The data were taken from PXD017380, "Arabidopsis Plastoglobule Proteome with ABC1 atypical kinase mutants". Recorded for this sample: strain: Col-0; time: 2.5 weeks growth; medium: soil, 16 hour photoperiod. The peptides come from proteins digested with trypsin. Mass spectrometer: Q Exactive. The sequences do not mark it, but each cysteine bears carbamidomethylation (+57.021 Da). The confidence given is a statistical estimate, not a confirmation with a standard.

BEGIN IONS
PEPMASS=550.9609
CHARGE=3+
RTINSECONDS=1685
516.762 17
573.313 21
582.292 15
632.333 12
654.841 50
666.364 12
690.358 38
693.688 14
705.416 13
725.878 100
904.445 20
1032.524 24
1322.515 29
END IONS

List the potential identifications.
SLAAYIKNHAYSNAK
Assignment confidence: 0.99

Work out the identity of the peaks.
- y9^2+, 516.762
- y10^2+, 573.313
- y5, 582.292
- y11^2+, 654.841
- y12^2+, 690.358
- y13^2+, 725.878
- y8, 904.445
- y9, 1032.524

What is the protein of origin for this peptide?
Aminopeptidase M1 (APM1, Q8VZH2), residues 414 to 428; number of other genes with the same peptide: 1.